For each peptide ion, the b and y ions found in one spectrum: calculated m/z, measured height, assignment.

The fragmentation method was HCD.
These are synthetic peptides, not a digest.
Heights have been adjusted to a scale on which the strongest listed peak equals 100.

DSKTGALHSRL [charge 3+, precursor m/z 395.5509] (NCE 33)
512.294 = 100.0% [y4]
427.746 = 99.0% [y8++]
375.235 = 92.0% [y3]
256.651 = 75.0% [y4++]
377.222 = 37.0% [y7++]
491.793 = 25.0% [y9++]
313.193 = 21.0% [y5++]
625.378 = 19.0% [y5]
753.437 = 16.0% [y7]
348.711 = 13.0% [y6++]
560.267 = 13.0% [b6]
854.484 = 13.0% [y8]
203.066 = 7.0% [b2]
535.309 = 7.0% [y10++]
288.203 = 6.0% [y2]
696.415 = 6.0% [y6]
489.230 = 4.0% [b5]
673.352 = 4.0% [b7]
132.102 = 3.0% [y1]
432.209 = 2.0% [b4]

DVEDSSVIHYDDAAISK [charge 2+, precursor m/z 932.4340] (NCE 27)
234.145 = 100.0% [y2]
1019.479 = 87.5% [y9]
1132.563 = 56.2% [y10]
882.420 = 43.8% [y8]
489.303 = 37.5% [y5]
703.352 = 37.5% [y13++]
825.386 = 31.2% [y15++]
1517.639 = 31.2% [b14]
215.103 = 25.0% [b2]
347.229 = 25.0% [y3]
1630.723 = 25.0% [b15]
147.113 = 18.8% [y1]
459.172 = 18.8% [b4]
719.357 = 18.8% [y7]
760.865 = 18.8% [y14++]
982.448 = 18.8% [b9]
1375.565 = 18.8% [b12]
344.145 = 12.5% [b3]
418.266 = 12.5% [y4]
546.204 = 12.5% [b5]
604.330 = 12.5% [y6]
633.236 = 12.5% [b6]
732.305 = 12.5% [b7]
845.389 = 12.5% [b8]
874.921 = 12.5% [y16++]
1231.632 = 12.5% [y11]
1318.664 = 12.5% [y12]
659.836 = 6.2% [y12++]
723.805 = 6.2% [b13++]
1145.511 = 6.2% [b10]
1260.538 = 6.2% [b11]
1405.696 = 6.2% [y13]
1446.602 = 6.2% [b13]

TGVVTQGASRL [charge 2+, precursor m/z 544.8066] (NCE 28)
732.400 = 100.0% [y7]
503.294 = 48.0% [y5]
631.352 = 33.0% [y6]
258.145 = 24.0% [b3]
357.213 = 18.0% [b4]
366.704 = 15.0% [y7++]
375.235 = 8.0% [y3]
831.468 = 8.0% [y8]
446.272 = 7.0% [y4]
458.261 = 5.0% [b5]
479.259 = 5.0% [b10++]
586.320 = 5.0% [b6]
714.378 = 3.0% [b8]
159.076 = 2.0% [b2]
288.203 = 2.0% [y2]
316.180 = 2.0% [y6++]
416.238 = 2.0% [y8++]
643.341 = 1.0% [b7]

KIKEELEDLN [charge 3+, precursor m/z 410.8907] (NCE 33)
133.061 = 100.0% [y1]
493.264 = 32.0% [b8++]
985.520 = 10.0% [b8]
371.229 = 9.0% [b6++]
242.186 = 6.0% [b2]
435.750 = 6.0% [b7++]
628.366 = 5.0% [b5]
741.451 = 5.0% [b6]
370.281 = 3.0% [b3]
870.493 = 3.0% [b7]
499.324 = 2.0% [b4]
314.687 = 1.0% [b5++]

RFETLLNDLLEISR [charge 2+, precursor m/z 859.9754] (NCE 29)
730.446 = 100.0% [y6]
989.505 = 78.0% [b8]
375.235 = 36.0% [y3]
1344.716 = 29.0% [b11]
175.119 = 28.0% [y1]
433.219 = 27.0% [b3]
1286.731 = 14.0% [y11]
1562.842 = 13.0% [y13]
551.798 = 11.0% [b9++]
608.340 = 10.0% [b10++]
672.862 = 9.0% [b11++]
845.473 = 9.0% [y7]
1102.589 = 9.0% [b9]
1215.673 = 9.0% [b10]
262.151 = 7.0% [y2]
495.256 = 7.0% [b8++]
1544.832 = 7.0% [b13]
760.435 = 6.0% [b6]
874.478 = 6.0% [b7]
1072.600 = 6.0% [y9]
304.177 = 5.0% [b2]
647.351 = 5.0% [b5]
959.516 = 5.0% [y8]
1457.800 = 5.0% [b12]
534.267 = 4.0% [b4]
617.362 = 3.0% [y5]
772.920 = 3.0% [b13++]
1415.774 = 3.0% [y12]
729.404 = 2.0% [b12++]
1185.684 = 2.0% [y10]

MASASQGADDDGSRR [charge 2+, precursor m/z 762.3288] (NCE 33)
475.274 = 100.0% [y4]
590.300 = 50.0% [y5]
175.119 = 49.0% [y1]
705.327 = 47.0% [y6]
661.290 = 34.0% [y13++]
1049.384 = 22.0% [b11]
203.085 = 21.0% [b2]
819.330 = 19.0% [b9]
934.357 = 18.0% [b10]
696.809 = 17.0% [y14++]
290.117 = 15.0% [b3]
576.245 = 14.0% [b6]
582.255 = 13.0% [y11++]
617.774 = 13.0% [y12++]
1349.539 = 13.0% [b14]
820.354 = 10.0% [y7]
361.154 = 9.0% [b4]
538.739 = 9.0% [y10++]
948.413 = 9.0% [y9]
474.710 = 8.0% [y9++]
448.186 = 5.0% [b5]
633.266 = 5.0% [b7]
704.303 = 5.0% [b8]
1163.504 = 4.0% [y11]

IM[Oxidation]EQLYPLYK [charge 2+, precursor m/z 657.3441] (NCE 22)
1053.562 = 100.0% [y8]
520.313 = 52.0% [y4]
261.127 = 39.0% [b2]
600.802 = 39.0% [y9++]
683.376 = 32.0% [y5]
794.375 = 25.0% [b6]
796.460 = 19.0% [y6]
924.519 = 18.0% [y7]
631.312 = 17.0% [b5]
390.169 = 12.0% [b3]
518.228 = 12.0% [b4]
310.176 = 10.0% [y2]
147.113 = 6.0% [y1]
1167.575 = 6.0% [b9]
1200.597 = 6.0% [y9]
1004.512 = 5.0% [b8]
527.284 = 2.0% [y8++]

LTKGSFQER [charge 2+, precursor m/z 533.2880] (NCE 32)
723.342 = 100.0% [y6]
426.222 = 41.0% [y7++]
851.437 = 37.0% [y7]
476.746 = 22.0% [y8++]
666.321 = 13.0% [y5]
952.485 = 9.0% [y8]
175.119 = 8.0% [y1]
215.139 = 7.0% [b2]
579.289 = 6.0% [y4]
400.255 = 2.0% [b4]
432.220 = 2.0% [y3]
290.148 = 1.0% [y4++]
304.162 = 1.0% [y2]

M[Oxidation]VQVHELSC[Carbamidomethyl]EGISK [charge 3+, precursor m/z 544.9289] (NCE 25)
693.838 = 100.0% [y12++]
780.356 = 64.0% [y7]
743.372 = 41.0% [y13++]
629.808 = 34.0% [y11++]
580.274 = 33.0% [y10++]
893.440 = 26.0% [y8]
370.673 = 24.0% [b6++]
404.250 = 22.0% [y4]
693.324 = 22.0% [y6]
234.145 = 19.0% [y2]
533.293 = 18.0% [y5]
247.111 = 15.0% [b2]
427.215 = 15.0% [b7++]
147.113 = 14.0% [y1]
853.424 = 14.0% [b7]
1022.482 = 14.0% [y9]
740.340 = 12.0% [b6]
347.165 = 10.0% [y6++]
375.170 = 10.0% [b3]
390.681 = 10.0% [y7++]
306.152 = 8.0% [b5++]
470.731 = 8.0% [b8++]
474.238 = 3.0% [b4]
347.229 = 2.0% [y3]
447.223 = 2.0% [y8++]
643.779 = 2.0% [b11++]

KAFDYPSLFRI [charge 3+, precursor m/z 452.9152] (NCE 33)
635.388 = 100.0% [y5]
435.271 = 71.0% [y3]
462.235 = 49.0% [b4]
625.298 = 48.0% [b5]
548.355 = 47.0% [y4]
732.440 = 34.0% [y6]
347.208 = 15.0% [b3]
366.724 = 12.0% [y6++]
288.203 = 7.0% [y2]
132.102 = 5.0% [y1]
200.139 = 5.0% [b2]
809.383 = 5.0% [b7]
613.322 = 3.0% [b10++]
579.303 = 2.0% [y9++]

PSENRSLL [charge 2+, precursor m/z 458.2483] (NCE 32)
818.437 = 100.0% [y7]
731.405 = 25.0% [y6]
602.362 = 16.0% [y5]
336.159 = 9.0% [b6++]
185.092 = 7.0% [b2]
132.102 = 5.0% [y1]
392.701 = 5.0% [b7++]
671.311 = 4.0% [b6]
784.395 = 4.0% [b7]
292.643 = 2.0% [b5++]
488.319 = 2.0% [y4]
245.186 = 1.0% [y2]
584.279 = 1.0% [b5]

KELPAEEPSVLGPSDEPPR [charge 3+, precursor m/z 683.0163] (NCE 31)
854.400 = 100.0% [y8]
797.379 = 93.0% [y7]
399.193 = 58.0% [y7++]
369.224 = 45.0% [y3]
1080.557 = 40.0% [b10]
967.484 = 32.0% [y9]
700.326 = 28.0% [y6]
498.267 = 27.0% [y4]
981.489 = 19.0% [b9]
613.294 = 17.0% [y5]
427.704 = 15.0% [y8++]
371.229 = 14.0% [b3]
668.361 = 10.0% [b6]
1193.641 = 9.0% [b11]
1250.638 = 7.0% [y12]
175.119 = 5.0% [y1]
484.246 = 5.0% [y9++]
625.835 = 5.0% [b12++]
539.319 = 4.0% [b5]
540.782 = 4.0% [b10++]
1066.553 = 4.0% [y10]
272.172 = 3.0% [y2]
1153.585 = 3.0% [y11]
258.145 = 2.0% [b2]
597.324 = 1.0% [b11++]

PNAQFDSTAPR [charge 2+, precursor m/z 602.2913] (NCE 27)
793.384 = 100.0% [y7]
992.480 = 96.0% [y9]
212.103 = 80.0% [b2]
646.315 = 56.0% [y6]
921.442 = 56.0% [y8]
283.140 = 52.0% [b3]
531.289 = 48.0% [y5]
1106.522 = 44.0% [y10]
411.199 = 28.0% [b4]
272.172 = 24.0% [y2]
343.209 = 12.0% [y3]
444.257 = 12.0% [y4]
673.294 = 12.0% [b6]
558.267 = 8.0% [b5]
553.765 = 4.0% [y10++]